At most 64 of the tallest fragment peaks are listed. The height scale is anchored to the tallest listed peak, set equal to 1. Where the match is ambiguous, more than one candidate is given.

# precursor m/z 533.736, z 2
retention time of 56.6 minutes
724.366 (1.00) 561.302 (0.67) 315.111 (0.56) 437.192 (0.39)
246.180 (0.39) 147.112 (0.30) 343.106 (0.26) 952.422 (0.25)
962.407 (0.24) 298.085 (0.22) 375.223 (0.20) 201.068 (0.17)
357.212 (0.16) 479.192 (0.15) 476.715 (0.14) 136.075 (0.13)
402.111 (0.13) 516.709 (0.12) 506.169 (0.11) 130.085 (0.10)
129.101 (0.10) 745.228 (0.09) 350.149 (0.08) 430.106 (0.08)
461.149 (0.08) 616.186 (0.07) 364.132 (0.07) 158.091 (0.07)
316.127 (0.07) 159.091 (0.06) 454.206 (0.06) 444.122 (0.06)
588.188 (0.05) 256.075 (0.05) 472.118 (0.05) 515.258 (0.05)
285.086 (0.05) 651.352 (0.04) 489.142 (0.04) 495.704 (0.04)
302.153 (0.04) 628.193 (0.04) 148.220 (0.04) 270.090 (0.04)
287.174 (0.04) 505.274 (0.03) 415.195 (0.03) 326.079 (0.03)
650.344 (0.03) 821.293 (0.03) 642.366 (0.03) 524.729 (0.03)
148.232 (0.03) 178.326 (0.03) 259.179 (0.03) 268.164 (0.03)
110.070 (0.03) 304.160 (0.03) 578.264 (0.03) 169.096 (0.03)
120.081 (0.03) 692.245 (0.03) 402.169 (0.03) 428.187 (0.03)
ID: NC(nem)YWEVK
Reliability: confident
PTMs: N-ethylmaleimide on C2
Molecular formula: C49H67N11O14S
Calculated mass: 1065.4590 Da
Share of listed intensity explained: 64%
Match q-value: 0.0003
Neutral mass: 1065.457 Da
Assignments:
  129.101 y1-H2O
  130.085 y1-NH3
  136.075 Imm-Y
  147.112 y1
  159.091 Imm-W
  246.180 y2
  315.111 a2
  316.127 internal-WE
  326.079 b2-NH3
  343.106 b2
  350.149 internal-YW
  357.212 y3-H2O
  375.223 y3
  415.195 internal-WEV
  476.715 y6(2+)
  479.192 internal-YWE
  489.142 b3-NH3
  506.169 b3
  524.729 precursor-H2O(2+)
  561.302 y4
  692.245 b4
  724.366 y5
  821.293 b5
  952.422 y6

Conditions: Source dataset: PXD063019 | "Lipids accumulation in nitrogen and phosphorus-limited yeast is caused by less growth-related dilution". Species listed for the study: Yarrowia lipolytica and Rhodotorula toruloides. Recorded for this sample: strain: IFO0880; material: cells; method: label-free data-dependent acquisition, Orbitrap Fusion Lumos. Proteins were subjected to digestion with trypsin. Peptide fragmentation: HCD.